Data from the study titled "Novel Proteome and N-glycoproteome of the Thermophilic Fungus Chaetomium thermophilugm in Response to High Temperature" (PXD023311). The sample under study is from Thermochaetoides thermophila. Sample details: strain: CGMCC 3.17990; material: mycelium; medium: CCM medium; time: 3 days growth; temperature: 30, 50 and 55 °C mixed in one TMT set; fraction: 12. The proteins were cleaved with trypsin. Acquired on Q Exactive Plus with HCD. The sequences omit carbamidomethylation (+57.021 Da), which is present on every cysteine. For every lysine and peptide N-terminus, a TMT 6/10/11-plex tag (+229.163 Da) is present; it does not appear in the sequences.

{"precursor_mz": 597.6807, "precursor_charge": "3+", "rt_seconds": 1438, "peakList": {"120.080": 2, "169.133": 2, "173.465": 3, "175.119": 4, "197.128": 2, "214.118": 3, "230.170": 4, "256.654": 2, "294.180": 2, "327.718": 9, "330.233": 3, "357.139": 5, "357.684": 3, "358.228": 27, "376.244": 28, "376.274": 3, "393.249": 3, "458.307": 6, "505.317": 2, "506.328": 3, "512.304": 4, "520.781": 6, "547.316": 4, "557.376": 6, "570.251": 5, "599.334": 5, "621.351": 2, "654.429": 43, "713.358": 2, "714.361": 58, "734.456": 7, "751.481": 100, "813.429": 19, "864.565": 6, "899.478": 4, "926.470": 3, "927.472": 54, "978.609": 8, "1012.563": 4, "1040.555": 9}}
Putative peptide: QPGSDVNLPPVVLAR
Certainty: 0.99
Modified residues: only the fixed ones
Formula: C77[13C]4H136N21[15N]O23
Backbone bonds with an ion: 11 of 14
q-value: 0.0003
Source protein: Glutamate carboxypeptidase-like protein (CTHT_0040340, G0S9Y6)
Protein positions: 153-167
Protein's organism: Chaetomium thermophilum
Stretches of unproven order: P2-G3, V12-A14
Peak annotations: PV-28 internal at 169.133; y1 at 175.119; PV internal at 197.128; VN internal at 214.118; tag ion at 230.170; PPV internal at 294.180; y6^2 at 327.718; a1 at 330.233; PGSD internal at 357.139; b1 at 358.228; y7^2 at 376.244; PPVV internal at 393.249; y4 at 458.307; b3 at 512.304; y5 at 557.376; PGSDVN internal at 570.251; b4 at 599.334; y6 at 654.429; b5 at 714.361; y7-17 at 734.456; y7 at 751.481; b6 at 813.429; y8 at 864.565; a7 at 899.478; b7 at 927.472; y9 at 978.609; a8 at 1012.563; b8 at 1040.555